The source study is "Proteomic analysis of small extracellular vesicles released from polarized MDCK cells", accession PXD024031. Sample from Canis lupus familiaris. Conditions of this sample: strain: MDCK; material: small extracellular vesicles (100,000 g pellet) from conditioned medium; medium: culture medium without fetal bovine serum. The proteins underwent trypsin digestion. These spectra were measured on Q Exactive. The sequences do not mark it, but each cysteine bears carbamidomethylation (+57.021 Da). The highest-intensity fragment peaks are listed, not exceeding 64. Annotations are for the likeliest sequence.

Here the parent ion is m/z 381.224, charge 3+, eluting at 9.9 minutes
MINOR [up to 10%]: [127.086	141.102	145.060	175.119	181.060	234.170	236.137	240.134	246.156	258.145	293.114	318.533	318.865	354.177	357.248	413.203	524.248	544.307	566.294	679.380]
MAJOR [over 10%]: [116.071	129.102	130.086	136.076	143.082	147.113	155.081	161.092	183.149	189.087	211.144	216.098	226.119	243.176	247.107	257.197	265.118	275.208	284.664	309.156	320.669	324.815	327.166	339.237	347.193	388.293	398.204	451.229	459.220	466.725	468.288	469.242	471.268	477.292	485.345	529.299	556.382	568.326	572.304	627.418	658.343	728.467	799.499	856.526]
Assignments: 147.113 -> y_1, 275.208 -> y_2, 388.293 -> y_3, 485.345 -> y_4, 243.176 -> y_4++, 556.382 -> y_5, 627.418 -> y_6, 728.467 -> y_7, 799.499 -> y_8, 856.526 -> y_9, 477.292 -> y_10++, 318.533 -> y_10+++, 189.087 -> b_2, 129.102 -> y_1-H2O, 130.086 -> y_1-NH3, 257.197 -> y_2-H2O, 468.288 -> y_10-H2O++, 161.092 -> a_2, 258.145 -> a_3, 127.086 -> int(PG-CO), 143.082 -> int(AA), 155.081 -> int(PG), 183.149 -> int(PI-CO), 211.144 -> int(PI), 226.119 -> int(PGA), 240.134 -> int(AAP), 327.166 -> int(PGAT), 339.237 -> int(PIK), 398.204 -> int(PGATA), 469.242 -> int(PGATAA)
Rank 1: TSPGATAAPIKK
Posterior probability: 0.99
Other contenders: nothing close
PTMs: none
Chemical formula: C50H88N14O16
Calculated monoisotopic mass: 1140.6503 Da
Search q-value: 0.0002